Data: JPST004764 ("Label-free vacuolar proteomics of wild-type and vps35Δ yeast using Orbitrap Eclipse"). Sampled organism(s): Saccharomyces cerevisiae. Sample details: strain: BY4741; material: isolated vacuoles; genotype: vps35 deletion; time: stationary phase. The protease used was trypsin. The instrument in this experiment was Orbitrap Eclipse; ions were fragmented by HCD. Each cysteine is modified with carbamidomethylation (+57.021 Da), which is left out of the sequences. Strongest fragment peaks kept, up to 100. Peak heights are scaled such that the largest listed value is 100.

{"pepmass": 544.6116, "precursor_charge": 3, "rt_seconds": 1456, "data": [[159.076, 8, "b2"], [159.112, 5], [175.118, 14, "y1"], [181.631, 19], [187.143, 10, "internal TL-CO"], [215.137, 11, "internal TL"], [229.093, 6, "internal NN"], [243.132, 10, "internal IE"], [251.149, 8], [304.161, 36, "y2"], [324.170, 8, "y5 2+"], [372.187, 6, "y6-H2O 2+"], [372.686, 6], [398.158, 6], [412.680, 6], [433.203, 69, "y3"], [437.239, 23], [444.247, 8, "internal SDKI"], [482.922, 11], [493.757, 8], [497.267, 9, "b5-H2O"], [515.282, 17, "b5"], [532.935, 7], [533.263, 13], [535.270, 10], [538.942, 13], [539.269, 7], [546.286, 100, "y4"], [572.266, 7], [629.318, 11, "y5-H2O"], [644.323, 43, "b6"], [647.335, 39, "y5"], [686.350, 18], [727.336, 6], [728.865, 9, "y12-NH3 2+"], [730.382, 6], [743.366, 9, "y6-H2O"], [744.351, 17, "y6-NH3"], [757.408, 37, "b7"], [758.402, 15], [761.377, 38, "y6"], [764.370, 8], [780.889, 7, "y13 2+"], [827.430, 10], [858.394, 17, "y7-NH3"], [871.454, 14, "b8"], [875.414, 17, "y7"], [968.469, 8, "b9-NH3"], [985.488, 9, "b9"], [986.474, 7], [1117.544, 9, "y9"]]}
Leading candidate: ASDKIEINNTLEER
Assignment confidence: high, 99%
Chemical formula: C67H114N20O27 | Monoisotopic mass: 1630.8162 Da | Bonds covered: 11 of 13 | Source protein: V-type proton ATPase subunit E (VMA4, P22203) | Protein positions: 193-206 | Organism: Saccharomyces cerevisiae | Cleavage: one end was not made by the enzyme